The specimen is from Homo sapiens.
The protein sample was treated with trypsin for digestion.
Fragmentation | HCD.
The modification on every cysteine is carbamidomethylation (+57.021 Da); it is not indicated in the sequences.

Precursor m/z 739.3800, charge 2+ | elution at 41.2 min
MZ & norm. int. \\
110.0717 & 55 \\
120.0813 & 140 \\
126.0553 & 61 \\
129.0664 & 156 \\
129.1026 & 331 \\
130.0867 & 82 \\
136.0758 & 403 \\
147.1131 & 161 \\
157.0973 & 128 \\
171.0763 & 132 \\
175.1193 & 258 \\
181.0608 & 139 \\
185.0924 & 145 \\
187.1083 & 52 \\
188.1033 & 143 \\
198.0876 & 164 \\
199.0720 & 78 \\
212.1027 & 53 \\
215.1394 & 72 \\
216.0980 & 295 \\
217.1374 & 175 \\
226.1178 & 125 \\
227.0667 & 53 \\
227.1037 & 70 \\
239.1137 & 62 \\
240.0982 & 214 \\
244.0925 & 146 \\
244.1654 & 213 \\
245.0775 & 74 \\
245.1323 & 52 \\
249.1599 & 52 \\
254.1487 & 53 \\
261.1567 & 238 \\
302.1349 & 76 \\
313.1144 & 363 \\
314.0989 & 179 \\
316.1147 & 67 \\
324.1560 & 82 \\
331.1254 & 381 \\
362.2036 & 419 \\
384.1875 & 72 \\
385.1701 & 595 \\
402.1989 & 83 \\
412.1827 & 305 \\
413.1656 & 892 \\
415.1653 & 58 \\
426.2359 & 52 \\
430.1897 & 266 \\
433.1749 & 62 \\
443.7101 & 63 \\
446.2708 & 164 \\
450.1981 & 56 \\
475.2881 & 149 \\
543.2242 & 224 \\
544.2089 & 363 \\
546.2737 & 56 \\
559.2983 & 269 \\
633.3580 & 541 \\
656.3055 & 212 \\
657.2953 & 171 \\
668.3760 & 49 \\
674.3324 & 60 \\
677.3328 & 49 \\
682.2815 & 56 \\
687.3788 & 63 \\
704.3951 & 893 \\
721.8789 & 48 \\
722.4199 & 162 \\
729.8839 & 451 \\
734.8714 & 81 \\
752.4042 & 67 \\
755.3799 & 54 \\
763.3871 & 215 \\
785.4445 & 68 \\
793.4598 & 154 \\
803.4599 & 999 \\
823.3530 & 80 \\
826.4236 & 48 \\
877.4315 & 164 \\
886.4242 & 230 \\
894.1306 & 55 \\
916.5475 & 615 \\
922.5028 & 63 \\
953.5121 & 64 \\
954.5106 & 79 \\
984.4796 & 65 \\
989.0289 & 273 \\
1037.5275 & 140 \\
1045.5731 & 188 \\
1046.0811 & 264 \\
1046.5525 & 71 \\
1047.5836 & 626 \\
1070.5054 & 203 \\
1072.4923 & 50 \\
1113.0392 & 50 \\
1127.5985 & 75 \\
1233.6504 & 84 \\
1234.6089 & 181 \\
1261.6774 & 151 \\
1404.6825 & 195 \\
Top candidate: QSDVMIVAGTLTNK picked at isotope +1
Chance of being right: 0.90
Mods: none
Calculated monoisotopic mass: 1475.7654 Da
Matched intensity: 57%
Bond coverage: 11 of 13
Order not fixed by the main ion series: Q1-S2, G9-T10
Assignments: y1+ (147.1131), y2+ (261.1567), y3+ (362.2036), y4+ (475.2881), y6+ (633.3580), y7+ (704.3951), y8+ (803.4599), y9+ (916.5475), y10+ (1047.5836), y12+ (1261.6774), b2+ (216.0980), b3+ (331.1254), b4+ (430.1897), y1-H2O+ (129.1026), y1-NH3+ (130.0867), b2-H2O+ (198.0876), b2-NH3+ (199.0720), b3-H2O+ (313.1144), b3-NH3+ (314.0989), b4-H2O+ (412.1827), b4-NH3+ (413.1656), b5-H2O+ (543.2242), b5-NH3+ (544.2089), b6-H2O+ (656.3055), b6-NH3+ (657.2953), b7-H2O+ (755.3799), b10-H2O+ (984.4796), a2+ (188.1033), a4+ (402.1989), p-H2O++ (729.8839), internal-AG (129.0664), internal-TL (215.1394), internal-MI-CO (217.1374), internal-MI (245.1323), internal-SDV (302.1349), internal-SDVM (433.1749)